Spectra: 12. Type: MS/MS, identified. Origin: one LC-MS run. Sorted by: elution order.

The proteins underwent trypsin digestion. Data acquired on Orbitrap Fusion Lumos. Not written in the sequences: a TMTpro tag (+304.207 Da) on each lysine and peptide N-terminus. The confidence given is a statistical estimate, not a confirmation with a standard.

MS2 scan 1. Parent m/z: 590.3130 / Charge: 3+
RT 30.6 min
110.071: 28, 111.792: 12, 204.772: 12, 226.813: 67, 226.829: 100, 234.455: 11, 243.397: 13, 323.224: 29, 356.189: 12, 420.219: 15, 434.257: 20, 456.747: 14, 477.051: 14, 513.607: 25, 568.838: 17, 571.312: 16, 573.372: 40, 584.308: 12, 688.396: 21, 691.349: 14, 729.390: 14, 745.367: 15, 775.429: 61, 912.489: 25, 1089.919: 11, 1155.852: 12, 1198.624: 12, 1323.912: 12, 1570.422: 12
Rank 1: EHGTQHSDAILTR
Conf.: confident
Mods: only the fixed ones | Stretches of unproven order: G3-T4, A9-R13
Annotated peaks:
573.372	y5
688.396	y6
775.429	y7
912.489	y8
456.747	y8^2
1198.624	y11
434.257	b1
571.312	b2
729.390	b4
356.189	b4-H2O^2
420.219	b5-H2O^2
584.308	precursor-H2O^3
110.071	Imm-H

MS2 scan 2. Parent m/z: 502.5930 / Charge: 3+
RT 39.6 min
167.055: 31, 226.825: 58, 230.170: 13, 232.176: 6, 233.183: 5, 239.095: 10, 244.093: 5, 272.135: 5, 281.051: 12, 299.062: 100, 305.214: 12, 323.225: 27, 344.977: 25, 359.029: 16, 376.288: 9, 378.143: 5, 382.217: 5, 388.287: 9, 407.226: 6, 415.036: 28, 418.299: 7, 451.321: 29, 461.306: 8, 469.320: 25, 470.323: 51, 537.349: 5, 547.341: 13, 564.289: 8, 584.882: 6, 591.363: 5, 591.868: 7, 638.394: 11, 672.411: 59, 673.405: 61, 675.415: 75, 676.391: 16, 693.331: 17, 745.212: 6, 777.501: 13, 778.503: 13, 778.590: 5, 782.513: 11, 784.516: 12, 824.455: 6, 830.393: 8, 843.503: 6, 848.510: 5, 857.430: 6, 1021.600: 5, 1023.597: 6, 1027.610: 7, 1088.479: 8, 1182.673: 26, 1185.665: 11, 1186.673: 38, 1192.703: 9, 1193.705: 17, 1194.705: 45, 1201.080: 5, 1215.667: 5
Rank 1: LEEHEQFNR
Conf.: fairly confident
Mods: only the fixed ones | Stretches of unproven order: Q6-R9
Annotated peaks:
564.289	y4
693.331	y5
830.393	y6
1088.479	y8
418.299	b1
547.341	b2
676.391	b3
407.226	b4^2
272.135	y2-NH3
305.214	cleaved tag

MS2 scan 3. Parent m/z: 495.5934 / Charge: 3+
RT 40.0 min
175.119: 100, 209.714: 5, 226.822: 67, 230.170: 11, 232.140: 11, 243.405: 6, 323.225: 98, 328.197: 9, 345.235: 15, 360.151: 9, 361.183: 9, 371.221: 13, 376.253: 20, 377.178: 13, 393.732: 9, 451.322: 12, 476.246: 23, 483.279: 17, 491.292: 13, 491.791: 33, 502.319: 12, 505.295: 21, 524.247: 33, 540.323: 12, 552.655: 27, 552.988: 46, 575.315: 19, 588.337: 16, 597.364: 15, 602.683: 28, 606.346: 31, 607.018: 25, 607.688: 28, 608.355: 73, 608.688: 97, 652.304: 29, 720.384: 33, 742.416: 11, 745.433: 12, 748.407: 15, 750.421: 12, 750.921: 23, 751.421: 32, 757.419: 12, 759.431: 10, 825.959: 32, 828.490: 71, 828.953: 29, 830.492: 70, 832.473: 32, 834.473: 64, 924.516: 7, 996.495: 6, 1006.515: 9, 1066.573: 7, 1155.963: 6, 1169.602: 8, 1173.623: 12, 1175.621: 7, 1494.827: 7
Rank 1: AETNIQYEGR
Conf.: confident
Mods: only the fixed ones | Stretches of unproven order: none
Annotated peaks:
175.119	y1
232.140	y2
361.183	y3
524.247	y4
652.304	y5
376.253	b1
505.295	b2
606.346	b3
720.384	b4

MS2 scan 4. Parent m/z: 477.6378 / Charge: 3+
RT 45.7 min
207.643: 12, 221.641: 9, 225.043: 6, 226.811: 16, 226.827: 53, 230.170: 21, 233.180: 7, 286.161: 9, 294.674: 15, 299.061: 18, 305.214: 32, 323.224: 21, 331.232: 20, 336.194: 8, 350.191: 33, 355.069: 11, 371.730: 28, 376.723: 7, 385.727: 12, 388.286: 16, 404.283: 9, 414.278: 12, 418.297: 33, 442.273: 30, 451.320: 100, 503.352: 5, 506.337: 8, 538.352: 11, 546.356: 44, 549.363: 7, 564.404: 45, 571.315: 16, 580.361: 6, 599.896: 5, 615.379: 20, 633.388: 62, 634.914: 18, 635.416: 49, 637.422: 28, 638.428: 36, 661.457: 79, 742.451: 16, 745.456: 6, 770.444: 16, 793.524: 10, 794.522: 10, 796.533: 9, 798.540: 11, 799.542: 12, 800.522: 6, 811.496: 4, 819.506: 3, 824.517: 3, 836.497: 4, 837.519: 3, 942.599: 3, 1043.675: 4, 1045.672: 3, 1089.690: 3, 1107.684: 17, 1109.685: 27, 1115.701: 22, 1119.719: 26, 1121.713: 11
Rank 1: LQSHPLK
Conf.: confident
Mods: only the fixed ones | Stretches of unproven order: none
Annotated peaks:
451.320	y1
564.404	y2
661.457	y3
331.232	y3^2
418.297	b1
546.356	b2
633.388	b3
770.444	b4
385.727	b4^2
615.379	b3-H2O
376.723	b4-H2O^2
742.451	a4
305.214	cleaved tag

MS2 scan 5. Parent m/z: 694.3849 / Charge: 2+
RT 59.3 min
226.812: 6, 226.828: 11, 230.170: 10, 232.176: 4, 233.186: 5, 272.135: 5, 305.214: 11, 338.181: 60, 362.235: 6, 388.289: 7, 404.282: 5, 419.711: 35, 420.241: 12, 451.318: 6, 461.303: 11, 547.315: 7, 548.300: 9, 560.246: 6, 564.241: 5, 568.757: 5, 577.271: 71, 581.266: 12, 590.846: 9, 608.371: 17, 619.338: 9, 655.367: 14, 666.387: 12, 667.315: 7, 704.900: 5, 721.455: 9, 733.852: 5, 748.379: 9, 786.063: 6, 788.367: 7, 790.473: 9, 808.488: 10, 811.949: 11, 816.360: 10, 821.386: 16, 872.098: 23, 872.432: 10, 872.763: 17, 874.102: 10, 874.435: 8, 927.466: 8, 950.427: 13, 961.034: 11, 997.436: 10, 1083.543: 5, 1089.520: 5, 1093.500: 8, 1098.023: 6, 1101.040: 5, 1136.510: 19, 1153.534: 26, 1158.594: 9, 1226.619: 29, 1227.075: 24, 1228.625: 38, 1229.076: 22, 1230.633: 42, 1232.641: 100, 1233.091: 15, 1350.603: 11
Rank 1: GVFISYQNR
Conf.: fairly confident
Mods: only the fixed ones | Stretches of unproven order: Y6-R9
Annotated peaks:
667.315	y5
927.466	y7
362.235	b1
461.303	b2
608.371	b3
721.455	b4
808.488	b5
272.135	y2-NH3
790.473	b5-H2O
305.214	cleaved tag
Looks chimeric with: DQAEKEVVDWETRNEYR (4+, m/z 694.61): y2 338.181, b2 548.300, y4 581.266, b3 619.338, b4 748.379, y8 1153.534

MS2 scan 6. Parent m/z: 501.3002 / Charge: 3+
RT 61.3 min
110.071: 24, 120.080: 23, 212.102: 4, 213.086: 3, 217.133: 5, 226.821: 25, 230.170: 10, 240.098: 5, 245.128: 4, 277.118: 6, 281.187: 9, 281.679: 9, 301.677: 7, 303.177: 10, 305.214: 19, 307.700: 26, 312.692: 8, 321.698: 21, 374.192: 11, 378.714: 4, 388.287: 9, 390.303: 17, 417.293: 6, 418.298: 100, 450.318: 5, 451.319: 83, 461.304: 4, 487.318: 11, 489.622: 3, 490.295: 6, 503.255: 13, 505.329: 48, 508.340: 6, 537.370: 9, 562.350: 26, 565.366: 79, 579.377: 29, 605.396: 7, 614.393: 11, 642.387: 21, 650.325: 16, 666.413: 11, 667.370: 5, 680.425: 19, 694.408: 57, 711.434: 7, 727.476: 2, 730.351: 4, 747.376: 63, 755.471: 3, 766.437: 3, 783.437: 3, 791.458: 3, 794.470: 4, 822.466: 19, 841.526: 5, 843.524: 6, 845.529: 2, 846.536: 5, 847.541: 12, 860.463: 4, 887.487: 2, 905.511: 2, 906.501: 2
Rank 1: LFEQTQK
Conf.: confident
Mods: only the fixed ones | Stretches of unproven order: none
Annotated peaks:
451.319	y1
579.377	y2
680.425	y3
418.298	b1
565.366	b2
694.408	b3
822.466	b4
562.350	y2-NH3
281.679	y2-NH3^2
791.458	y4-NH3
905.511	b5-H2O
390.303	a1
537.370	a2
666.413	a3
794.470	a4
277.118	int FE
120.080	Imm-F
305.214	cleaved tag

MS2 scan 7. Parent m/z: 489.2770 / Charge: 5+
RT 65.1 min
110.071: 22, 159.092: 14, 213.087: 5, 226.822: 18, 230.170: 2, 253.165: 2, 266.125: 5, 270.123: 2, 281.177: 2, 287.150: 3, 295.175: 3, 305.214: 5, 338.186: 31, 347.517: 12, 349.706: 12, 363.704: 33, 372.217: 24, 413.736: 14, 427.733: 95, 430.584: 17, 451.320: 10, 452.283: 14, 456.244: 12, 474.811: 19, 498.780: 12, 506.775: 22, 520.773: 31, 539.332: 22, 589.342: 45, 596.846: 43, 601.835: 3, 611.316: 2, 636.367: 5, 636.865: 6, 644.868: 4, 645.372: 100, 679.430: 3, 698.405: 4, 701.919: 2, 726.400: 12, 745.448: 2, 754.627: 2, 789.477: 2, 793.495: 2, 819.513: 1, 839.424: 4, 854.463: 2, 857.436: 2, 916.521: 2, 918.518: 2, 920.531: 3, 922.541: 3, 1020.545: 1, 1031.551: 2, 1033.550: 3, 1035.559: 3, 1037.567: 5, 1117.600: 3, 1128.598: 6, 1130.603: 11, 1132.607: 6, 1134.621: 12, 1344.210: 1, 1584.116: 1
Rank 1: FHHQWLPDELRVEK
Conf.: confident
Mods: only the fixed ones | Stretches of unproven order: L10-R11, V12-E13
Annotated peaks:
451.320	y1
679.430	y3
474.811	y5^2
539.332	y6^2
596.846	y7^2
645.372	y8^2
430.584	y8^3
701.919	y9^2
452.283	b1
589.342	b2
295.175	b2^2
726.400	b3
363.704	b3^2
854.463	b4
427.733	b4^2
520.773	b5^2
347.517	b5^3
636.367	y8-H2O^2
636.865	y8-NH3^2
698.405	a3
213.087	int PD
266.125	int HQ
611.316	int PDELR
110.071	Imm-H
159.092	Imm-W
305.214	cleaved tag

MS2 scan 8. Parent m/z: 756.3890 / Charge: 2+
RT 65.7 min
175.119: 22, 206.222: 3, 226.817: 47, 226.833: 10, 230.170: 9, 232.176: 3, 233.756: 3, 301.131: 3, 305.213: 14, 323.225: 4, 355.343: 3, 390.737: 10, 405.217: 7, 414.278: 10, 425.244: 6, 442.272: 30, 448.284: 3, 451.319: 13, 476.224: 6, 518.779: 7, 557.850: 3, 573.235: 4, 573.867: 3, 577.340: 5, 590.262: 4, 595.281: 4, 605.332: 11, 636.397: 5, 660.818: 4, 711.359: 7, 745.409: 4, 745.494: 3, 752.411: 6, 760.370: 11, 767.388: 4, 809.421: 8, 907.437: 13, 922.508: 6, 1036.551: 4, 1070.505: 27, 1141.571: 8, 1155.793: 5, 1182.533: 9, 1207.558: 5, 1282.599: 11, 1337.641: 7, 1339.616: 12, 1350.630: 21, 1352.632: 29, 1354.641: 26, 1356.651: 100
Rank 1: HYFGINWDR
Conf.: confident
Mods: only the fixed ones | Stretches of unproven order: W7-D8
Annotated peaks:
175.119	y1
476.224	y3
590.262	y4
760.370	y6
907.437	y7
1070.505	y8
442.272	b1
605.332	b2
752.411	b3
809.421	b4
405.217	b4^2
922.508	b5
1036.551	b6
518.779	b6^2
1337.641	b8
573.235	y4-NH3
660.818	b8-NH3^2
414.278	a1
577.340	a2
305.213	cleaved tag

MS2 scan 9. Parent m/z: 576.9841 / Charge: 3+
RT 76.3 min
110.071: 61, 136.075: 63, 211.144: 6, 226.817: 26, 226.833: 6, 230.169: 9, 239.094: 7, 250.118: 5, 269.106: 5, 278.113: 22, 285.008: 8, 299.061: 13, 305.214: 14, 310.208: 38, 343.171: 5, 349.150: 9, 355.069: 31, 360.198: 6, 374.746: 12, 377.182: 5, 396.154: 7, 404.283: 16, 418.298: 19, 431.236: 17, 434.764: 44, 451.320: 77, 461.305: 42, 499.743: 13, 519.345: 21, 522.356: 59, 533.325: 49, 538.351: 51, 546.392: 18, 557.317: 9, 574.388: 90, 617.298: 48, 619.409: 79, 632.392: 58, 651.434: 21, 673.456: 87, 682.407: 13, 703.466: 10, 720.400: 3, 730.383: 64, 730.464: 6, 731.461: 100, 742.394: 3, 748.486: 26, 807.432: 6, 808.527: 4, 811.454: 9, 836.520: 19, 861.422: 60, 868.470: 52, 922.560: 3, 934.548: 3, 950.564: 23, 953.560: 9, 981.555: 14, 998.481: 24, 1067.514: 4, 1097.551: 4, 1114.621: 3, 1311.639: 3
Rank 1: LDVVHMLGEAGGAR
Conf.: confident
Mods: only the fixed ones | Stretches of unproven order: G8-E9, A13-R14
Annotated peaks:
360.198	y4
431.236	y5
617.298	y7
730.383	y8
861.422	y9
998.481	y10
499.743	y10^2
1097.551	y11
1311.639	y13
418.298	b1
533.325	b2
632.392	b3
731.461	b4
434.764	b5^2
742.394	b12^2
343.171	y4-NH3
981.555	b6-H2O
703.466	a4
110.071	Imm-H
305.214	cleaved tag
Looks chimeric with: VGIVYNYANASDLPAK (4+, m/z 576.58): y1 451.320, b2 461.305, y2 522.356, b3 574.388, y3 619.409, b4 673.456, b5 836.520, y6 934.548, b6 950.564

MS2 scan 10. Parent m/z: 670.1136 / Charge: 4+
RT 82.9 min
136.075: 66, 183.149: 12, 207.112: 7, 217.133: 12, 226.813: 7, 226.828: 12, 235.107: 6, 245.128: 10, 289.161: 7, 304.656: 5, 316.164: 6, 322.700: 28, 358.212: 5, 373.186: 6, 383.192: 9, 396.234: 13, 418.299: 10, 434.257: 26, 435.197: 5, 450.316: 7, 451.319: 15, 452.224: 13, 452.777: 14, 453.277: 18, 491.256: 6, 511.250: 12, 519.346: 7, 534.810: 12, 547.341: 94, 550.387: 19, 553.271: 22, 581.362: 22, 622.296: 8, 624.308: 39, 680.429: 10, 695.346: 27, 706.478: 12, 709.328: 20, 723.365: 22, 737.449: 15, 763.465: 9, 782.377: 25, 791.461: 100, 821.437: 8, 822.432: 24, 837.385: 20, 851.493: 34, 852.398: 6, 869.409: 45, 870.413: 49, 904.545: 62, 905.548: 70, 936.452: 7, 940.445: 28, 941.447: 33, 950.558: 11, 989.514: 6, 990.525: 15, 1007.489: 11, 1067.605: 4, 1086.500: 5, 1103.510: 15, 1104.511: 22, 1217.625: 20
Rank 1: IYVGNVPIGDGAPIAVQSMTNTR
Conf.: confident
Mods: only the fixed ones | Stretches of unproven order: P7-A12, P13-I14, T20-R23
Annotated peaks:
491.256	y4
622.296	y5
709.328	y6
837.385	y7
936.452	y8
1007.489	y9
1217.625	y11
418.299	b1
581.362	b2
680.429	b3
737.449	b4
851.493	b5
950.558	b6
373.186	y3-NH3
383.192	int PIGD
511.250	int PIGDGA
136.075	Imm-Y
Looks chimeric with: EIPFLYASSAATYGGR (3+, m/z 669.69): y3 289.161, y4 452.224, b2 547.341, y5 553.271, y6 624.308, y7 695.346, y8 782.377, b4 791.461, y9 869.409, b5 904.545, y10 940.445, b6 1067.605, y11 1103.510

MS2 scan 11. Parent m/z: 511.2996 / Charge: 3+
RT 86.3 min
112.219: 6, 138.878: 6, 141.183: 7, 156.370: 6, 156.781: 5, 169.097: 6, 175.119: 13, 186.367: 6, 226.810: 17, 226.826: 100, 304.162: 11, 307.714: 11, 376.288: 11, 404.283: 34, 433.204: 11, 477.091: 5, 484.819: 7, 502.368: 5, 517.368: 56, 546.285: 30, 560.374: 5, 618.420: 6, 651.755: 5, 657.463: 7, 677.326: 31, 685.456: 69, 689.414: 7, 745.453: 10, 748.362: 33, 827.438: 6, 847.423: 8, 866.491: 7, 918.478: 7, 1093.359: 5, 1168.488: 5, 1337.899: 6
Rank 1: VLPAVAMLEER
Conf.: confident
Mods: only the fixed ones | Stretches of unproven order: none
Annotated peaks:
175.119	y1
304.162	y2
433.204	y3
546.285	y4
677.326	y5
748.362	y6
847.423	y7
918.478	y8
404.283	b1
517.368	b2
685.456	b4
376.288	a1
657.463	a4
169.097	int PA

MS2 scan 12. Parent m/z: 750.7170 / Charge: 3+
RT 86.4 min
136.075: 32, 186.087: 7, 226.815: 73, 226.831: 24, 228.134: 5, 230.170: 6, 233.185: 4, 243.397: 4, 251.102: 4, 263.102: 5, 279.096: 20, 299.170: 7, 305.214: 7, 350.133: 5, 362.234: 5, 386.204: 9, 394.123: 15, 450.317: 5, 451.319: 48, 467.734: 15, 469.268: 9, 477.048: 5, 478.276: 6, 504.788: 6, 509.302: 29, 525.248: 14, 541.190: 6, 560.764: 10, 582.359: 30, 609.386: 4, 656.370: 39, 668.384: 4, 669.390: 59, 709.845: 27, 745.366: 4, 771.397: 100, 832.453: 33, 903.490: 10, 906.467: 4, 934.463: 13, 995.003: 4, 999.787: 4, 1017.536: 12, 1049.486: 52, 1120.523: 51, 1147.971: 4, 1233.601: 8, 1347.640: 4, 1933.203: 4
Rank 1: GFFDYDALNAYSMK
Conf.: confident
Mods: only the fixed ones | Stretches of unproven order: none
Annotated peaks:
451.319	y1
582.359	y2
669.390	y3
832.453	y4
903.490	y5
1017.536	y6
362.234	b1
509.302	b2
656.370	b3
771.397	b4
934.463	b5
1049.486	b6
1120.523	b7
1233.601	b8
1347.640	b9
906.467	a5
186.087	int NA
228.134	int LN
251.102	int YS
263.102	int FD
279.096	int DY
299.170	int ALN
350.133	int YDA
394.123	int DYD
541.190	int FDYD
136.075	Imm-Y
305.214	cleaved tag